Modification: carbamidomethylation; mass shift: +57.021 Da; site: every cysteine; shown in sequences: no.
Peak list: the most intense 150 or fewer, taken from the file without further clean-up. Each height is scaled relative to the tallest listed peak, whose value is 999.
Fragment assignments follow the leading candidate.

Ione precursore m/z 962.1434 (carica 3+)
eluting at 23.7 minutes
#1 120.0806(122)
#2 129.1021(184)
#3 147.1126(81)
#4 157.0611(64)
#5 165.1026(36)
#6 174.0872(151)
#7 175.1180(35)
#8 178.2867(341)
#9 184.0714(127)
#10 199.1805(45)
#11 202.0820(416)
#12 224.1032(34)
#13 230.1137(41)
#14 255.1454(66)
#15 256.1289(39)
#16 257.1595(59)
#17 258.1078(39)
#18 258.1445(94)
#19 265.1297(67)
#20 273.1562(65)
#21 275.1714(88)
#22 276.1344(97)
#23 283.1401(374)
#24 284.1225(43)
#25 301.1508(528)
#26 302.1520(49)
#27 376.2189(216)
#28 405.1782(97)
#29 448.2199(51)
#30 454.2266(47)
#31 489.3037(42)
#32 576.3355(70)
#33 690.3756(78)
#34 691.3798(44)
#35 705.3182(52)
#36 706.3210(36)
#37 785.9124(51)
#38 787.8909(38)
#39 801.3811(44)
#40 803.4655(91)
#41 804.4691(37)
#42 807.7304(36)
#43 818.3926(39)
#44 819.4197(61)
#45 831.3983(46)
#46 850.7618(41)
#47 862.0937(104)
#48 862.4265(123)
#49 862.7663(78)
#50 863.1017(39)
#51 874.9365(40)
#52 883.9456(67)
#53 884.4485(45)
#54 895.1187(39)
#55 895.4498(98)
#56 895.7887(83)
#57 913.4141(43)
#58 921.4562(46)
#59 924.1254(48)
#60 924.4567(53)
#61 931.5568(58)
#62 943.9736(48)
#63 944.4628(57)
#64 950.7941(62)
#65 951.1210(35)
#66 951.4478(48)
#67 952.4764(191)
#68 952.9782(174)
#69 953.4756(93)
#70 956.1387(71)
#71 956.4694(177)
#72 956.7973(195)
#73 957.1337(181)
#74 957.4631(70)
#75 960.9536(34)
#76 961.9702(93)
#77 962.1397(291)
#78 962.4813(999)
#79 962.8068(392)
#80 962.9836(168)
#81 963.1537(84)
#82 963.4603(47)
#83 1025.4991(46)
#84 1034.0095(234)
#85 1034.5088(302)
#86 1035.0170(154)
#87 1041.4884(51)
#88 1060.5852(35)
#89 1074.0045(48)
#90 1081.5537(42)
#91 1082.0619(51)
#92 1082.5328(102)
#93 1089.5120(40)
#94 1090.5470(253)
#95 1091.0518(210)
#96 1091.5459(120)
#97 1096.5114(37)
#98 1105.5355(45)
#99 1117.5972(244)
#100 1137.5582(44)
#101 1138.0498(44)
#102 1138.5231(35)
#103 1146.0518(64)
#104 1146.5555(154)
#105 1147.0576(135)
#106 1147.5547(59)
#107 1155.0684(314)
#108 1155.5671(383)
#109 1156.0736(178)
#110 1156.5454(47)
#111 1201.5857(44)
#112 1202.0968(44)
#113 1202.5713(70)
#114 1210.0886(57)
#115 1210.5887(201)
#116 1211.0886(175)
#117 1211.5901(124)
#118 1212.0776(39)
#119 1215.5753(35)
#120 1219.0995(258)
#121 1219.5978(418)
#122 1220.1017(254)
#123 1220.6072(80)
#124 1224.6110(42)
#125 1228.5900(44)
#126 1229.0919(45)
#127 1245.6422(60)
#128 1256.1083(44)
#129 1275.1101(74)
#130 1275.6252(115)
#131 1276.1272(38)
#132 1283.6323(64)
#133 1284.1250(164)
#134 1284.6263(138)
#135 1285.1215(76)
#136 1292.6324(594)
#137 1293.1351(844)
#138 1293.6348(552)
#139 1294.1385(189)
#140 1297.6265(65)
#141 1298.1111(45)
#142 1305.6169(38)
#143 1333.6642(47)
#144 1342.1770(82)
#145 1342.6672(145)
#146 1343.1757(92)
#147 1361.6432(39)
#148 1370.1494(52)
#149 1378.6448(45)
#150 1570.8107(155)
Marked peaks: 1293.14 = y20++ isotope, 1292.63 = y20++, 1293.63 = y20++ 2nd isotope, 301.15 = b3, 1219.60 = y19++ isotope, 202.08 = b2, 1155.57 = y18++ isotope, 283.14 = b3-H2O, 1155.07 = y18++, 1034.51 = y16++ isotope, 962.14 = precursor+++, 1219.10 = y19++, 1220.10 = y19++ 2nd isotope, 1090.55 = y17++, 1034.01 = y16++, 376.22 = y3, 1091.05 = y17++ isotope, 1210.59 = y19-NH3++, 956.80 = precursor-NH3+++ isotope, 952.48 = y15++, 1294.14 = y20++ 3rd isotope, 129.10 = y1-H2O, 957.13 = precursor-NH3+++ 2nd isotope, 1156.07 = y18++ 2nd isotope, 956.47 = precursor-NH3+++, 1211.09 = y19-NH3++ isotope, 952.98 = y15++ isotope, 1284.13 = y20-NH3++, 1146.56 = y18-NH3++, 1035.02 = y16++ 2nd isotope, 174.09 = a2, 1342.67 = y21++ isotope, 1284.63 = y20-NH3++ isotope, 1147.06 = y18-NH3++ isotope, 184.07 = b2-H2O, 1211.59 = y19-NH3++ 2nd isotope, 862.43 = y20+++ isotope, 120.08 = immonium F, 1091.55 = y17++ 2nd isotope, 862.09 = y20+++, 895.45 = y21+++ isotope, 405.18 = int FQE, 276.13 = int FQ, 258.14 = y2-NH3, 953.48 = y15++ 2nd isotope, 1343.18 = y21++ 2nd isotope, 803.47 = y7, 275.17 = y2, 895.79 = y21+++ 2nd isotope, 1342.18 = y21++, 147.11 = y1, 1220.61 = y19++ 3rd isotope, 690.38 = y6, 862.77 = y20+++ 2nd isotope, 1285.12 = y20-NH3++ 2nd isotope, 956.14 = precursor-H2O+++, 957.46 = precursor-NH3+++ 3rd isotope, 576.34 = y5, 883.95 = y14++, 273.16 = a3, 1283.63 = y20-H2O++, 1146.05 = b18-H2O++, 819.42 = y13++, 257.16 = y2-H2O, 1147.55 = y18-NH3++ 2nd isotope, 931.56 = y8, 1210.09 = y19-H2O++, 924.46 = y22+++ isotope, 705.32 = b6, 448.22 = b4, 1041.49 = b16++, 1082.06 = y17-H2O++ isotope, 302.15 = b3 isotope, 924.13 = y22+++, 943.97 = y15-NH3++, 1333.66 = y21-NH3++, 1025.50 = y16-NH3++, 884.45 = y14++ isotope, 801.38 = b7-NH3, 691.38 = y6 isotope, 284.12 = b3-NH3, 489.30 = y4, 1081.55 = y17-H2O++, 230.11 = int TQ, 1089.51 = b17-NH3++, 874.94 = y14-H2O++, 895.12 = y21+++, 258.11 = int QE, 863.10 = y20+++ 3rd isotope, 818.39 = b7, 1305.62 = b21++, 804.47 = y7 isotope, 706.32 = b6 isotope, 1060.59 = y9
Potential peptides:
- NSVFQEIYHEREEYEKLNSLTQK, probability 0.99
Modified residues: none
Elemental formula: C127H194N34O43
Mass error: +1.5 ppm
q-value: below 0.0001
Observed mass: 2883.408 Da
Order taken from the database: R11-Y14

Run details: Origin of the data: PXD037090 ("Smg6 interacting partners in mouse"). Organism(s): Mus musculus. Experimental condition: material: chromatoid body from testis; genotype: Smg6 germ-cell conditional knockout (Ngn3-Cre); extract: DDX4 immunoprecipitation (chromatoid body isolation). Protease for the digest: trypsin. Run on LTQ Orbitrap Elite, fragmented with HCD.